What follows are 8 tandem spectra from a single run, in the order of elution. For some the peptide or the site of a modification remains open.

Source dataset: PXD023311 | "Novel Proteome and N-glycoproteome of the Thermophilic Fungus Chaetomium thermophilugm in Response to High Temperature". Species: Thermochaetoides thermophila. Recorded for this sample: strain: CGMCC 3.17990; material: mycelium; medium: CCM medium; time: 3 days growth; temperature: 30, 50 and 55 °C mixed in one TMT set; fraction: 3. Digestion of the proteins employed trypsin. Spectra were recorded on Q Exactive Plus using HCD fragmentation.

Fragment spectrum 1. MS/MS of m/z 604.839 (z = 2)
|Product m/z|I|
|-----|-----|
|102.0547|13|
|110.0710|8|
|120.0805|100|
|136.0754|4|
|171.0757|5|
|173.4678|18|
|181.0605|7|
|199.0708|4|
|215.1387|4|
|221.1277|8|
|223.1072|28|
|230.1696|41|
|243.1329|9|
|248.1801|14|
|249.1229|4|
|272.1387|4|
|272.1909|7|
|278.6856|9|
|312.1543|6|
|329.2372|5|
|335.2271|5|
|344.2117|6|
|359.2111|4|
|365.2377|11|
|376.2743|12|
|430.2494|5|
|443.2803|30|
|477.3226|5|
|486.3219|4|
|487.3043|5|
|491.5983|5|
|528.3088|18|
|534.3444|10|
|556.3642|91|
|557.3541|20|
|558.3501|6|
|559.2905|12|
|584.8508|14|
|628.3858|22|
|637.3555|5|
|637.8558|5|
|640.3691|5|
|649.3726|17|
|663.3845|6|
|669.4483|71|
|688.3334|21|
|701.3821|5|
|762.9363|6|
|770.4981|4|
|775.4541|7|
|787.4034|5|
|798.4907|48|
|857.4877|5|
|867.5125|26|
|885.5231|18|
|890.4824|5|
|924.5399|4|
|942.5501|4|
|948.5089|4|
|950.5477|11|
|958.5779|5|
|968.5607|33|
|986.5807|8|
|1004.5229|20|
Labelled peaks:
223.11: y2 +FG
344.21: b1 +(tmt)-N
443.28: b2 +V
556.36: b3 +L
669.45: b4 +I
798.49: b5 +E
885.52: b6 +S
867.51: b6-H2O
968.56: b7-H2O
770.50: a5
215.14: int. IE-CO
221.13: int. TF-CO
243.13: int. IE
249.12: int. TF
102.05: Imm-E
120.08: Imm-F
230.17: whole tag
Suggested sequence: (tmt)-NVLIESTFG
Estimated confidence: almost certain, 99%
Taxon: Chaetomium thermophilum
Order not shown by the fragments: F8-G9

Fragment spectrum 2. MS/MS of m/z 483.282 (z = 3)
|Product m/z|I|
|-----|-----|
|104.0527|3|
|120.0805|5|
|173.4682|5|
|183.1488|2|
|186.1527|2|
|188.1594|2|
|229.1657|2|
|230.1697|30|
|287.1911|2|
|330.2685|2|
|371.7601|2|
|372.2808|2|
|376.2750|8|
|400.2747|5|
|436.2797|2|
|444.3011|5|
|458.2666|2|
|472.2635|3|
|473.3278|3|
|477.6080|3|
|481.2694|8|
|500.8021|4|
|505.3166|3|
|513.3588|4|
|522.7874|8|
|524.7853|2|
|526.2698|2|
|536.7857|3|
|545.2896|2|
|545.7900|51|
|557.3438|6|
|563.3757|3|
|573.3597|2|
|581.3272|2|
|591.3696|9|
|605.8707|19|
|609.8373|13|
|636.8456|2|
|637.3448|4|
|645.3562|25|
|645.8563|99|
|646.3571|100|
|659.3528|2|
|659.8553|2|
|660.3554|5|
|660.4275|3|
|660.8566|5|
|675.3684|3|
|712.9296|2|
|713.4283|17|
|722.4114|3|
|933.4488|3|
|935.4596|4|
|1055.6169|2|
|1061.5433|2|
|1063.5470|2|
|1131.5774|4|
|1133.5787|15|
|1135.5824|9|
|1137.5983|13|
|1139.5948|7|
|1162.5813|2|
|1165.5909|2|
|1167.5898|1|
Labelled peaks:
376.28: y1 +K(tmt)
524.79: y6²⁺
581.33: y7²⁺ +L
287.19: b1 +(tmt)-G
400.27: b2 +L
513.36: b3 +L
660.43: b4 +F
372.28: a2
477.61: prec-NH3³⁺
120.08: Imm-F
230.17: whole tag
Suggested sequence: (tmt)-GLLFFNEK(tmt) with a sodium ion in place of a proton (+21.982 Da); the site is not settled
Estimated confidence: about even, 40%

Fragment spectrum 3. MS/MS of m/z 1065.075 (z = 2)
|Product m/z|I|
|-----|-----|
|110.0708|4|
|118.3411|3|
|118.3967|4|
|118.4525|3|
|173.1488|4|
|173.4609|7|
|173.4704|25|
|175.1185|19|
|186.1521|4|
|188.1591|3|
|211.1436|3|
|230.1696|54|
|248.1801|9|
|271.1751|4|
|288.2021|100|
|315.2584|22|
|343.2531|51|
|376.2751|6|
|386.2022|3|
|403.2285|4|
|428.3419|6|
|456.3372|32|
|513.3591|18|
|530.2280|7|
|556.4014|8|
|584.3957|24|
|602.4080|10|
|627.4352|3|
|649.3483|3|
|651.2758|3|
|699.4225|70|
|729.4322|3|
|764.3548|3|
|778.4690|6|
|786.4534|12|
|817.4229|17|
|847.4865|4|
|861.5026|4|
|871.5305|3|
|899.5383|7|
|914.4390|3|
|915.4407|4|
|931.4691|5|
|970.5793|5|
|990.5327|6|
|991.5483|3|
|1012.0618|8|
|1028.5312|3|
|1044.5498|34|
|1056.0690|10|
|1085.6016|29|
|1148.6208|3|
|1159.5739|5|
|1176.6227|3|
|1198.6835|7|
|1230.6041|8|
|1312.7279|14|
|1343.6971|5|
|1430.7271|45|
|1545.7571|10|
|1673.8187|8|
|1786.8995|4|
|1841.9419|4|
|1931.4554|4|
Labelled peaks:
175.12: y1 +R
288.20: y2 +I
403.23: y3 +D
817.42: y7
931.47: y8 +N
1044.55: y9 +L
1159.57: y10 +D
1230.60: y11 +A
1343.70: y12 +I
1430.73: y13 +S
1545.76: y14 +N(deam)
1673.82: y16 +GA
1786.90: y17 +I
343.25: b1 +(tmt)-L
456.34: b2 +I
513.36: b3 +G
584.40: b4 +A
699.42: b5 +N(deam)
786.45: b6 +S
899.54: b7 +I
970.58: b8 +A
1085.60: b9 +D
1198.68: b10 +L
1312.73: b11 +N
1841.94: b16
271.18: y2-NH3
386.20: y3-NH3
914.44: y8-NH3
315.26: a1
428.34: a2
556.40: a4
1056.07: prec-H2O²⁺
530.23: int. PSMVD
230.17: whole tag
Suggested sequence: (tmt)-LIGAN(deam)SIADLNPSMVDIR
Estimated confidence: almost certain, 99%
Taxon: Chaetomium thermophilum
Order not shown by the fragments: P12-V15

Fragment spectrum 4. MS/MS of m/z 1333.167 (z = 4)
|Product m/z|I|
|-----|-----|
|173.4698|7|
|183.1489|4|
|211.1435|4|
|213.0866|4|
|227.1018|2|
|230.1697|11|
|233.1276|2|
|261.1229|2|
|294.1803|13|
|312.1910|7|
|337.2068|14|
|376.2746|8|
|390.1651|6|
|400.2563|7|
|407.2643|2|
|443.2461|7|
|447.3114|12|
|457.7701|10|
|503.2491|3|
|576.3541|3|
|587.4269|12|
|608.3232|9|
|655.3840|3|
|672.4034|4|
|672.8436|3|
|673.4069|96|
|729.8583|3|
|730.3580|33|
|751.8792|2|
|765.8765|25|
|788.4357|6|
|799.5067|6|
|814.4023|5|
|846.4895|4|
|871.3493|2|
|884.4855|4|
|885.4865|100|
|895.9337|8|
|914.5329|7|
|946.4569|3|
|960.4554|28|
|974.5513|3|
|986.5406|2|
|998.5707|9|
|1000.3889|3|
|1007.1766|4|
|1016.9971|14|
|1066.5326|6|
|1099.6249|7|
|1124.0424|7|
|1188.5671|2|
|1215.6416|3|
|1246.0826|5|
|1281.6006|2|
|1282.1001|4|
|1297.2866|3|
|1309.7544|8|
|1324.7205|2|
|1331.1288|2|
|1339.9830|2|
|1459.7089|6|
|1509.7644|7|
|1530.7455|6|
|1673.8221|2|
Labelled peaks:
376.27: y1 +K(tmt)
447.31: y2 +A
576.35: y3 +E
673.41: y4 +P
337.21: y4²⁺
788.44: y5 +D
885.49: y6 +P
443.25: y6²⁺
998.57: y7 +I
1099.62: y8 +T
1309.75: y10 +PL
655.38: y10²⁺
587.43: b1 +(tmt)-K(tmt)
799.51: b3 +PD
400.26: b3²⁺
914.53: b4 +D
457.77: b4²⁺
1215.64: b6 +WD
608.32: b6²⁺
672.84: b7²⁺ +E
1459.71: b8 +D
730.36: b8²⁺
1530.75: b9 +A
765.88: b9²⁺
814.40: b10²⁺ +P
895.93: b11²⁺ +Y
960.46: b12²⁺ +E
1017.00: b13²⁺ +I
1066.53: b14²⁺ +V
1124.04: b15²⁺ +D
1188.57: b16²⁺ +E
1246.08: b17²⁺ +D
1281.60: b18²⁺ +A
1331.13: b19²⁺ +V
1509.76: b20²⁺ +K(tmt)
183.15: int. PL-CO
211.14: int. PL
213.09: int. PD
227.10: int. EP
233.13: int. PY-CO
261.12: int. PY
294.18: int. PLT-H2O
312.19: int. PLT
390.17: int. PYE
503.25: int. PYEI
230.17: whole tag
1282.10: b18²⁺ iso1
Suggested sequence: (tmt)-K(tmt)PDDWDEDAPYEIVDEDAVK(tmt)PDDWLEDEPLTIPDPEAK(tmt) with an M+3 precursor
Estimated confidence: almost certain, 99%
Taxon: Chaetomium thermophilum
Order not shown by the fragments: P2-D3, W5-D6, P21-E28, P29-L30

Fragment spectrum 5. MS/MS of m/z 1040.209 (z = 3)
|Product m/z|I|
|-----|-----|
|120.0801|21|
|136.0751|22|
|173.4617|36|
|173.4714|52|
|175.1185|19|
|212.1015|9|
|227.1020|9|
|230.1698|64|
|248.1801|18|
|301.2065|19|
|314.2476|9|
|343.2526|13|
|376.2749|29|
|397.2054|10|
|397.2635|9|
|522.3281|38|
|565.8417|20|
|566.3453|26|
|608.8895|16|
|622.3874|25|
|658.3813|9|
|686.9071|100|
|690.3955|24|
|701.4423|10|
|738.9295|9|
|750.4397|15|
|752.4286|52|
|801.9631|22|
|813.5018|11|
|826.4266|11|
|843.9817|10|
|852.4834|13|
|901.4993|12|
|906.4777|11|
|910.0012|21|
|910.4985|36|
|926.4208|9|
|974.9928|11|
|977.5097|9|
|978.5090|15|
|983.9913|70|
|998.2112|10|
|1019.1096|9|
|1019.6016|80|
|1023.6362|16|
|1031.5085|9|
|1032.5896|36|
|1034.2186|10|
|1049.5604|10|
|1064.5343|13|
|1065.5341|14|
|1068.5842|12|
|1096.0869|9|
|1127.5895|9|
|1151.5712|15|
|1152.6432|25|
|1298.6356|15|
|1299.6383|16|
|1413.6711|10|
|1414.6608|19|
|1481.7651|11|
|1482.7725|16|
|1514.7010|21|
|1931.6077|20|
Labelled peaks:
175.12: y1 +R
690.40: y6
906.48: y8 +TD
977.51: y9 +A
1064.53: y10 +S
1151.57: y11 +S
1298.64: y12 +F
1413.67: y13 +D
1514.70: y14 +T
522.33: b5²⁺
565.84: b6²⁺ +S
622.39: b7²⁺ +I
686.91: b8²⁺ +E
752.43: b9²⁺ +M
801.96: b10²⁺ +V
852.48: b11²⁺ +T
910.00: b12²⁺ +D
843.98: b11-NH3²⁺
901.50: b12-NH3²⁺
120.08: Imm-F
230.17: whole tag
566.35: b6²⁺ iso1
910.50: b12²⁺ iso1
978.51: y9 iso1
1065.53: y10 iso1
1299.64: y12 iso1
Suggested sequence: (tmt)-VK(tmt)EIDSIEMVTDFSSATDLGMTLR with an M+2 precursor
Estimated confidence: almost certain, 99%
Taxon: Chaetomium thermophilum
Order not shown by the fragments: V1-D5, T17-D18, L19-L23

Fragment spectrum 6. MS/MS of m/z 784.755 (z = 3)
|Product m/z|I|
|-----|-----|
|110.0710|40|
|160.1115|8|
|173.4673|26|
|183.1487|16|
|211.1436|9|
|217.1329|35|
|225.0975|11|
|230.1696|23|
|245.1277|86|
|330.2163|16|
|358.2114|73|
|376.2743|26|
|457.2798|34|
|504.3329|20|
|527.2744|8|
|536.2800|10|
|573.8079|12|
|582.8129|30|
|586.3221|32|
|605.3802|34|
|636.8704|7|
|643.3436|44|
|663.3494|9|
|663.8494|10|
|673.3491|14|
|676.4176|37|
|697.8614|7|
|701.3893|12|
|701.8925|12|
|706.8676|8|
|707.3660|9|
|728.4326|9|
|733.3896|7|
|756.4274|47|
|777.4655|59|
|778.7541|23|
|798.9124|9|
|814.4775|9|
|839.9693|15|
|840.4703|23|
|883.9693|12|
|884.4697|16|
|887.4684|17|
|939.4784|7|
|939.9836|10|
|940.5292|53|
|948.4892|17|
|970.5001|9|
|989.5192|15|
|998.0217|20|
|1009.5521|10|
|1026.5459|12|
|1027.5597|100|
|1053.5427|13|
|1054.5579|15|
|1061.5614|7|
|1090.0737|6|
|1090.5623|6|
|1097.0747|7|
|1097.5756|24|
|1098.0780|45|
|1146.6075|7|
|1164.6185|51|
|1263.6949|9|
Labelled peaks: none made
Suggested sequence: no peptide assigned

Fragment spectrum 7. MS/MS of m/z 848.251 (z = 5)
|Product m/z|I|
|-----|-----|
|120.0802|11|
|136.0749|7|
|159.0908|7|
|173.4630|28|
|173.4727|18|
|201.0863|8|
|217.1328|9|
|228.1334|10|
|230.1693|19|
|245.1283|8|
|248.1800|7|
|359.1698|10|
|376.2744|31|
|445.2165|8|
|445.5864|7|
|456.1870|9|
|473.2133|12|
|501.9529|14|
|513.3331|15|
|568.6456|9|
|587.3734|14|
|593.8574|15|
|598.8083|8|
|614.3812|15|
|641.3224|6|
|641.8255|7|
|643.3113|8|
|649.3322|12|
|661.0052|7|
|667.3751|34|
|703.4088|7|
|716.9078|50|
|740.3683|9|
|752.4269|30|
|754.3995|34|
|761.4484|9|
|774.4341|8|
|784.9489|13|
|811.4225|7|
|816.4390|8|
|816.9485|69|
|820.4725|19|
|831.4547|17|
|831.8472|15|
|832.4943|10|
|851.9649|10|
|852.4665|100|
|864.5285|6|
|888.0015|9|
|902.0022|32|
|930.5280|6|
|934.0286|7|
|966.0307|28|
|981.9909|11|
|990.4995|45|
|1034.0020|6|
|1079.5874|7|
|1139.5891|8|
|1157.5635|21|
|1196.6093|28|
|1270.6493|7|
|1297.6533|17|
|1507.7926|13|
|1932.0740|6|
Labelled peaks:
376.27: y1 +K(tmt)
513.33: y2 +H
614.38: y3 +T
761.45: y4 +F
832.49: y5 +A
1139.59: y7 +FC(cam)
1196.61: y8 +G
598.81: y8²⁺
1297.65: y9 +T
649.33: y9²⁺
1507.79: y11 +PI
754.40: y11²⁺
811.42: y12²⁺ +N
990.50: y15²⁺ +PFN
593.86: b6²⁺
667.38: b7²⁺ +M(ox)
716.91: b8²⁺ +V
752.43: b9²⁺ +A
816.95: b10²⁺ +E
852.47: b11²⁺ +A
902.00: b12²⁺ +V
966.03: b13²⁺ +Q
1079.59: b15²⁺ +IN
981.99: y15-NH3²⁺
201.09: int. AE
217.13: int. PF-CO
228.13: int. VQ
245.13: int. PF
359.17: int. PFN
473.21: int. PFNN
120.08: Imm-F
230.17: whole tag
Suggested sequence: (tmt)-LK(tmt)EIEDM(ox)VAEAVQINVPFNNPITGFC(cam)AFTHK(tmt) with an M+1 precursor
Estimated confidence: more likely than not, 70%
Lower-ranked matches: (tmt)-LK(tmt)EIEDM(ox)VAEAVQIN(deam)VPFNNPITGFC(cam)AFTHK(tmt) (less likely, 15%); (tmt)-LK(tmt)EIEDM(ox)VAEAVQINVPFN(deam)NPITGFC(cam)AFTHK(tmt) (less likely, 10%)
A deamidated peptide is hard to tell from a heavier isotope of the unmodified one.
Taxon: Chaetomium thermophilum

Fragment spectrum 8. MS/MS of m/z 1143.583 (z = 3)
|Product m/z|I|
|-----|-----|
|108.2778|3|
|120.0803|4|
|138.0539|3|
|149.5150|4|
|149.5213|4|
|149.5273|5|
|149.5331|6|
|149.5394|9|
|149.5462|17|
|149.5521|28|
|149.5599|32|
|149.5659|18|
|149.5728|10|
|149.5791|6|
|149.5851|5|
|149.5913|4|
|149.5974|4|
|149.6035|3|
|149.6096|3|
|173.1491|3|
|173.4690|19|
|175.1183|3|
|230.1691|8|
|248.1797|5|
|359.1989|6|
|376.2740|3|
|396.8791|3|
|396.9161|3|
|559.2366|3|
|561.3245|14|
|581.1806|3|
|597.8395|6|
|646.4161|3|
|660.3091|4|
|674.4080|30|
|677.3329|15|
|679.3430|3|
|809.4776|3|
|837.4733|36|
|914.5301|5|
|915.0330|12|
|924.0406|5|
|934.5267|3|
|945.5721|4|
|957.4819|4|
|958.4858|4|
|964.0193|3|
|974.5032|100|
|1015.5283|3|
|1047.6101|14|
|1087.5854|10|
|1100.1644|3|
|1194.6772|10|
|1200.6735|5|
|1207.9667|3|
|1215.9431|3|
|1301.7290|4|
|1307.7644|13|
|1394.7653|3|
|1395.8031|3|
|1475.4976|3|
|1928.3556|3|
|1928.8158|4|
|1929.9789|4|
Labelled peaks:
175.12: y1 +R
677.33: y5
974.50: y8 +PSL
1087.59: y9 +I
1200.67: y10 +L
1301.73: y11 +T
561.32: b3 +(tmt)-SML
674.41: b4 +I
837.47: b5 +Y
934.53: b6 +P
1047.61: b7 +L
1194.68: b8 +F
1307.76: b9 +I
660.31: y5-NH3
957.48: y8-NH3
646.42: a4
809.48: a5
120.08: Imm-F
230.17: whole tag
958.49: y8-NH3 iso1
Suggested sequence: (tmt)-SMLIYPLFISDQDDEETLIPSLPNQYR with an M+2 precursor
Estimated confidence: almost certain, 98%
Taxon: Chaetomium thermophilum
Order not shown by the fragments: S1-L3, S10-E16, P20-L22, P23-Y26